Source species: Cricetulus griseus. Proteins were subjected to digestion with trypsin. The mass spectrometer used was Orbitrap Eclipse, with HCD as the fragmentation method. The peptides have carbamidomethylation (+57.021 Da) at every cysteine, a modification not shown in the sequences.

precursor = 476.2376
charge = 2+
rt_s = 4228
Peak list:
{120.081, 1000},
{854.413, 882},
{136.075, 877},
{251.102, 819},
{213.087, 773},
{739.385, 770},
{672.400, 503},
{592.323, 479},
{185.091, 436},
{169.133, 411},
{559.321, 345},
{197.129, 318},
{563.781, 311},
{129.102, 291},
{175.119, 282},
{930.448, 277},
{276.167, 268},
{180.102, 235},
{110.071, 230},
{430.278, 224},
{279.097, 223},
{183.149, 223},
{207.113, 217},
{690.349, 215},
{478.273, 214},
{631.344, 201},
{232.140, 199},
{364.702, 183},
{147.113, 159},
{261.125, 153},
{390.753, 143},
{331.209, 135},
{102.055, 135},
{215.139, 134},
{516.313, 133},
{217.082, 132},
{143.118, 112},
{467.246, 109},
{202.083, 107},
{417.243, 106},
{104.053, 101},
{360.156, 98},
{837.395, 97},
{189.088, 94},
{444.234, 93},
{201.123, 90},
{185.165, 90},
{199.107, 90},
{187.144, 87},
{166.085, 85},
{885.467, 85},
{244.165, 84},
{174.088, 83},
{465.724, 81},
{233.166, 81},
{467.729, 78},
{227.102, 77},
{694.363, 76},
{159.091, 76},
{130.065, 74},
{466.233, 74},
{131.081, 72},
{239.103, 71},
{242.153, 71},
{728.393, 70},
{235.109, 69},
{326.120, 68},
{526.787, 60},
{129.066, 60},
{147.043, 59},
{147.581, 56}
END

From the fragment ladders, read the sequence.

With a charge of 2+, the precursor at m/z 476.2376 amounts to 950.461 Da as a neutral molecule.

Beginning at water plus a proton (19.018), read the y ions from the C-terminus:
y1 175.119: +156.101 = R
y2 232.140: +57.021 = G
y3 331.209: +99.069 = V
y4 478.273: +147.064 = F
y5 592.323: +114.050 = N
y6 739.385: +147.062 = F
y7 854.413: +115.028 = D
From the final y ion to the full peptide (MH+): 97.05 = P

b ions: N-terminus first, starting mass one proton (1.007):
b2 213.087: +212.080 = possibly D + P
b3 360.156: +147.069 = F

PDFNFVGR, calculated mass 950.461 Da, is the peptide that was matched.

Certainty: 98%
Fragment matches:
  120.081 imm(F)
  854.413 y7
  213.087 b2
  739.385 y6
  592.323 y5
  185.091 a2
  175.119 y1
  478.273 y4
  232.140 y2
  331.209 y3
  360.156 b3
  837.395 y7-NH3
  467.729 precursor-NH3++